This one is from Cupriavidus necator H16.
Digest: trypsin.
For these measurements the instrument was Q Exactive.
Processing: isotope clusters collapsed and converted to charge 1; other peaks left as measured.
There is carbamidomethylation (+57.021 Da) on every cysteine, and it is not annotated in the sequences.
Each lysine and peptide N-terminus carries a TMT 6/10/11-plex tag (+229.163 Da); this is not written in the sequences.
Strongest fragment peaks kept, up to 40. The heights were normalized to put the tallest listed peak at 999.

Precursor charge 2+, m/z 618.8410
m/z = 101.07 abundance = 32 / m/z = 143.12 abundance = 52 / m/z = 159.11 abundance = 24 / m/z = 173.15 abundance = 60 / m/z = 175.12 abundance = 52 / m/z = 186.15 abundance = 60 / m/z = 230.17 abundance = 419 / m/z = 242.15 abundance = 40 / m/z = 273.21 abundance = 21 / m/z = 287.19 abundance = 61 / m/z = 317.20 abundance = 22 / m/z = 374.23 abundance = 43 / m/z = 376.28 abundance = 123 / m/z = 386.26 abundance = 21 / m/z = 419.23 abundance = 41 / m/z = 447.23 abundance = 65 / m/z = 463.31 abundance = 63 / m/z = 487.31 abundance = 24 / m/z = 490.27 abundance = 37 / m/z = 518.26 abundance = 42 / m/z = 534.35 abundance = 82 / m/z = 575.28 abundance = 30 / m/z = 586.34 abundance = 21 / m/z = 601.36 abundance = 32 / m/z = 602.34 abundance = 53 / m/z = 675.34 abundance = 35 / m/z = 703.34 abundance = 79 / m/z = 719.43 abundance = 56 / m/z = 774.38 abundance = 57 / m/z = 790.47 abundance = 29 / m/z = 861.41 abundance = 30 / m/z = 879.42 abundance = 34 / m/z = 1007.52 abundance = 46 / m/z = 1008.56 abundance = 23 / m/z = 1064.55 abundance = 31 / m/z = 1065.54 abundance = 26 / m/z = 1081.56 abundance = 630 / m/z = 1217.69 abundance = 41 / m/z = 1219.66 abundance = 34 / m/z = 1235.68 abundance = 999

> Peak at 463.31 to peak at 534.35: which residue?
Spacing 71.04 -> alanine (A), residue mass 71.04.

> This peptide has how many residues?
The peptide has 8 residues.

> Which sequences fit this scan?
GCAGQASK
Probability: 99%
Next best: none in contention

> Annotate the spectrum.
376.28 = y1; 463.31 = y2; 534.35 = y3; 719.43 = y5; 790.47 = y6; 287.19 = b1; 447.23 = b2; 518.26 = b3; 575.28 = b4; 703.34 = b5; 774.38 = b6; 861.41 = b7; 419.23 = a2; 490.27 = a3; 675.34 = a5; 101.07 = imm Q; 230.17 = whole tag

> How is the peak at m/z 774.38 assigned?
That's b6 at m/z 774.38, in other words the first 6 residues (GCAGQA), charge 1+.